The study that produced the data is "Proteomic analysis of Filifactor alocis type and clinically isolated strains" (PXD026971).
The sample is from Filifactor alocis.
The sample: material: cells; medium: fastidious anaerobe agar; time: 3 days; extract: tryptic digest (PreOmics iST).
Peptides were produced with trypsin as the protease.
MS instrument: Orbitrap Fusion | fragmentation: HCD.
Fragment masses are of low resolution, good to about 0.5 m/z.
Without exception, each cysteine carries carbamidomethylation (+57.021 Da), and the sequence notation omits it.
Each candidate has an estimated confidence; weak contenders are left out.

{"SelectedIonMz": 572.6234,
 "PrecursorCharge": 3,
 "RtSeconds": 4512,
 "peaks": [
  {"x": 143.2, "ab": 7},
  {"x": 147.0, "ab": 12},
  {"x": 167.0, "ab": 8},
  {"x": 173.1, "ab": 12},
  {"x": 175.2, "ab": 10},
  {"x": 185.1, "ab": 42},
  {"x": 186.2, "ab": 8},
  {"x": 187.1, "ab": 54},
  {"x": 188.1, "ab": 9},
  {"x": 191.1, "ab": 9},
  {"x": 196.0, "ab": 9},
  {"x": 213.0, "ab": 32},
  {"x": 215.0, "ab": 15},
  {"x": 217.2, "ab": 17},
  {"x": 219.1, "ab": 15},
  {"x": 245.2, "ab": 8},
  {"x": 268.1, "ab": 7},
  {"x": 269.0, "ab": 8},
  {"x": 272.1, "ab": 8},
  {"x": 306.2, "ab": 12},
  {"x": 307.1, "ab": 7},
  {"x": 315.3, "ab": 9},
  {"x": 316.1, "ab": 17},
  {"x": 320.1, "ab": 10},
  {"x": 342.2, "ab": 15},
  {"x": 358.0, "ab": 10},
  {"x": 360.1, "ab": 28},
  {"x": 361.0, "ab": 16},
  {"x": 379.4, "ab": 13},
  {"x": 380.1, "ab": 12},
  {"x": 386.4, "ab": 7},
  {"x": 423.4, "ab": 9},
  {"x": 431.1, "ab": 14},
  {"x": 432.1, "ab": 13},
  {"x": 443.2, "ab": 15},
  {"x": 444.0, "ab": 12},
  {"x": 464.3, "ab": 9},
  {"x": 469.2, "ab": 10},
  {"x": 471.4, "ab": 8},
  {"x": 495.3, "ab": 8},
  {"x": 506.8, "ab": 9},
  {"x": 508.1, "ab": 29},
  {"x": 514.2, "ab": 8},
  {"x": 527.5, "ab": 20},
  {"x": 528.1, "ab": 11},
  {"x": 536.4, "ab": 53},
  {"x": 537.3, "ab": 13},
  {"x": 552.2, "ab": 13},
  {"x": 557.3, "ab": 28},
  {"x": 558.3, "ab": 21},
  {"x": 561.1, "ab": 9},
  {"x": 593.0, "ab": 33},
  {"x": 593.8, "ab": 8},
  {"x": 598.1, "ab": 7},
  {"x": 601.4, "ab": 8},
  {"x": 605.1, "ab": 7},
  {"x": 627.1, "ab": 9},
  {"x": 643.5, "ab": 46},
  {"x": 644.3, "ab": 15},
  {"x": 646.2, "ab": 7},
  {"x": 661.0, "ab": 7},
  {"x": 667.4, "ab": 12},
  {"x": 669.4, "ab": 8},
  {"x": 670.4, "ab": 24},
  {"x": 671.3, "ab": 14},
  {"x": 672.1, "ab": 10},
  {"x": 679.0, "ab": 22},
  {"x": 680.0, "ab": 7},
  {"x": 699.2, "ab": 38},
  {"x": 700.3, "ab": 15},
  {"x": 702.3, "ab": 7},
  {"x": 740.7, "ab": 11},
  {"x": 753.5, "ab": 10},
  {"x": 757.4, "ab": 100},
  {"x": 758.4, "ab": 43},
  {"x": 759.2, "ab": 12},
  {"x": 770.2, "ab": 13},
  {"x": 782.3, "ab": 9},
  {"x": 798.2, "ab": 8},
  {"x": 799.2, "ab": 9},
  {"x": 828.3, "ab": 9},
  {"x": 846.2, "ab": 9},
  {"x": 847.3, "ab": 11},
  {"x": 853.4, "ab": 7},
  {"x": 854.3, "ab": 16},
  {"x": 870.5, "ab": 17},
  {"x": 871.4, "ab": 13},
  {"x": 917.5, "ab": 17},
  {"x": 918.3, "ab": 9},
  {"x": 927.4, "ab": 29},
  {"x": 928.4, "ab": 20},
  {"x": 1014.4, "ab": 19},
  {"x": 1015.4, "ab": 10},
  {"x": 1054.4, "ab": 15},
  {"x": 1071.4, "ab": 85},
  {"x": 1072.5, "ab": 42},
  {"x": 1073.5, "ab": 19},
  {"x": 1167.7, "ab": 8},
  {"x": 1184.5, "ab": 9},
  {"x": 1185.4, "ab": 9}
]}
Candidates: {"DPFATIGSGISLNHMR": "confident, 99%"}
Modifications: none
Monoisotopic mass: 1714.8461 Da
Precursor error: +1.3 ppm
Explained intensity: 48%
Protein: Arginine deiminase (arcA, D6GTZ4)
Position in protein: 164-179
Residues whose order the peaks leave open: D1-P2
Fragment assignments: y1 = 175.2; y2 = 306.2; y3 = 443.2; y4 = 557.3; y5 = 670.4; y6 = 757.4; y7 = 870.5; y8 = 927.4; y8^2+ = 464.3; y9 = 1014.4; y10 = 1071.4; y10^2+ = 536.4; y11 = 1184.5; y11^2+ = 593.0; y12^2+ = 643.5; y13^2+ = 679.0; b2 = 213.0; b3 = 360.1; b4 = 431.1; b7 = 702.3; b9 = 846.2; y7-17 = 853.4; b3-18 = 342.2; b5-18 = 514.2; b8-18^2+ = 386.4; a2 = 185.1; y6 M+1 = 758.4; y8 M+1 = 928.4; y9 M+1 = 1015.4; y10 M+1 = 1072.5